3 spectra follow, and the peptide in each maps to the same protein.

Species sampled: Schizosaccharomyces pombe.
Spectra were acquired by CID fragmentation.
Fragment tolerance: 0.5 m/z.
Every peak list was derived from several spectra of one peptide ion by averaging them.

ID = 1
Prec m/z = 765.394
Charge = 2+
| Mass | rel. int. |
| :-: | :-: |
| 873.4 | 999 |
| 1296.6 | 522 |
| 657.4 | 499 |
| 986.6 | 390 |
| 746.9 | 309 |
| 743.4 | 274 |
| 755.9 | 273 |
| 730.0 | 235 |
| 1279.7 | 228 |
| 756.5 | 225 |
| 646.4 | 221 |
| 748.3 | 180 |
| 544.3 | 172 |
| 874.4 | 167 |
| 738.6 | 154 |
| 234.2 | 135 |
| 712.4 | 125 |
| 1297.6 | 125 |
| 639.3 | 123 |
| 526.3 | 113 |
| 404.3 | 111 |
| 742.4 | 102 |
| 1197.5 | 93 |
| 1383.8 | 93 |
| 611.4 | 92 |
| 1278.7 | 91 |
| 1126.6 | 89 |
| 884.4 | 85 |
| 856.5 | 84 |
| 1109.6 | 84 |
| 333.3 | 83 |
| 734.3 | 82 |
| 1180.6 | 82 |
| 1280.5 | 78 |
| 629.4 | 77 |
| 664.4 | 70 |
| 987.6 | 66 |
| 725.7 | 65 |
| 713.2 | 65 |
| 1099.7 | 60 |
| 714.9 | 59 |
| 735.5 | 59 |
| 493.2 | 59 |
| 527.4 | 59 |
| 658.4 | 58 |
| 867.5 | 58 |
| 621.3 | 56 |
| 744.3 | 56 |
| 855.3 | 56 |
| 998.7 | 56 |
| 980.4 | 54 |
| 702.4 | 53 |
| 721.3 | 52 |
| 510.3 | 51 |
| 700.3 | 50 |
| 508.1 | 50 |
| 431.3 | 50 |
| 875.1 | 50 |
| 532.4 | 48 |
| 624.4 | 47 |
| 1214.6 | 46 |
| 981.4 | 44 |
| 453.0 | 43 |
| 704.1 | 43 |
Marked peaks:
y2	234.2
y3	333.3
y4	404.3
b4	431.3
b5-18	526.3
y5	532.4
b5	544.3
b6-18	639.3
y6	646.4
b6	657.4
b6 isotope	658.4
y7-18 or a7	742.4
y7-17	743.4
y7-17 isotope	744.3
p-18^2	756.5
y8-17 or a8	856.5
b8-17	867.5
y8	873.4
y8 isotope	874.4
b8	884.4
b9-18	980.4
y9	986.6
y9 isotope	987.6
y10	1099.7
b10-17	1109.6
b10	1126.6
b11-17	1180.6
b11	1197.5
y11	1214.6
b12-18	1278.7
b12-17	1279.7
b12-17 isotope	1280.5
b12	1296.6
b12 isotope	1297.6
b13	1383.8
Suggested sequence: GEEDLIINNQAVSK (99%)

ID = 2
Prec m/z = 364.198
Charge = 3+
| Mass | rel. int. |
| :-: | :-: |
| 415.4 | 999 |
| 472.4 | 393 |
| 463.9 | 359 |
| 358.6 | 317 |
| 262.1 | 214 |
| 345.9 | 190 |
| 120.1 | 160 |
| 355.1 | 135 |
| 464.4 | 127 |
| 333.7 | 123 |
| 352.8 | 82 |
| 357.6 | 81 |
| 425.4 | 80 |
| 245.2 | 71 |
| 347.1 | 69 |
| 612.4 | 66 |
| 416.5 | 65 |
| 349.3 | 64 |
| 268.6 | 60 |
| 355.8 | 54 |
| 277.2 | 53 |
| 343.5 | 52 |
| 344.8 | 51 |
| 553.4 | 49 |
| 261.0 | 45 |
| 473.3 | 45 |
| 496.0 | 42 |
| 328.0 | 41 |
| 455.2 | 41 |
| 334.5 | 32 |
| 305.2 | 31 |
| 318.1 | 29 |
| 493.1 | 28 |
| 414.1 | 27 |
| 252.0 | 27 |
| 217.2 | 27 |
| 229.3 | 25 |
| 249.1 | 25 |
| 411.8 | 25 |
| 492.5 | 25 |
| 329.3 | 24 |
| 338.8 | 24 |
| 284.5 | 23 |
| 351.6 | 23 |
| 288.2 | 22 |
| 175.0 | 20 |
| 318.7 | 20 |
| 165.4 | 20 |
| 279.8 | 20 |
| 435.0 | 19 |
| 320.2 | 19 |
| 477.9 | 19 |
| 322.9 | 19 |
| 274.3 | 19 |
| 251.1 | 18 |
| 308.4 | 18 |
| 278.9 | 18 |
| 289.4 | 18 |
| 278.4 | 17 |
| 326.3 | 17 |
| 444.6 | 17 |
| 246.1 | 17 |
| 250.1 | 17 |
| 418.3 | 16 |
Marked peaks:
imm(F)	120.1
b2	262.1
y2	288.2
y5^2 or b5^2	333.7
p-18^3	358.6
y6^2	415.4
y7^2	472.4
y4	553.4
Suggested sequence: FNYLQHLR (99%)

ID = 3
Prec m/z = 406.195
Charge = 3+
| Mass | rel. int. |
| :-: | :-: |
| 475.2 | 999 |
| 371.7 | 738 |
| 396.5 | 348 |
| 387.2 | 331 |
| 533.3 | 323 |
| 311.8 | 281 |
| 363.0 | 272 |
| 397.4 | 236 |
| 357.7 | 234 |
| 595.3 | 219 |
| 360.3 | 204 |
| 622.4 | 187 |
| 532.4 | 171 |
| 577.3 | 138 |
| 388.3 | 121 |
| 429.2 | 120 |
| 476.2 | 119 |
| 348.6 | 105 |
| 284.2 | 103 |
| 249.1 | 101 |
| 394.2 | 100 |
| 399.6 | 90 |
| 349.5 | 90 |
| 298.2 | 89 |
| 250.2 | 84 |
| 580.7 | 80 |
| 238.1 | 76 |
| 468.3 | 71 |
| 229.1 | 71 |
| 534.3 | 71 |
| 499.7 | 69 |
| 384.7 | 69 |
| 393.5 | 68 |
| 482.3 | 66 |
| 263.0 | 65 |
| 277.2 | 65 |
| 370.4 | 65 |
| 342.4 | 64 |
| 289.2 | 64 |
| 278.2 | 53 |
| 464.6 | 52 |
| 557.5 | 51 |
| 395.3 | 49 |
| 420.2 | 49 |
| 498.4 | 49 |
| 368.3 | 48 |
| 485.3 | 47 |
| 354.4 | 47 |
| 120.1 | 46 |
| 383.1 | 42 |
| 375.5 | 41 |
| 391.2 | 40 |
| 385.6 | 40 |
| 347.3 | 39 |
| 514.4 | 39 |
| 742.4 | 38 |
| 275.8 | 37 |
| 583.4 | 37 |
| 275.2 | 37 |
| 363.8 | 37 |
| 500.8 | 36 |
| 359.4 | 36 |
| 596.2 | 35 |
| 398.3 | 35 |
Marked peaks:
imm(F)	120.1
b2-18	249.1
b5^2	298.2
y5^2	311.8
y3	360.3
y6^2	368.3
b6^2	371.7
b7^2	429.2
y4	475.2
y4 isotope	476.2
b4	482.3
b5-18	577.3
b5	595.3
b5 isotope	596.2
y5	622.4
b6	742.4
Suggested sequence: EHSQLFDANR (99%)

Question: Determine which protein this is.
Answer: Chromatin-remodeling ATPase INO80 (ino80, O14148).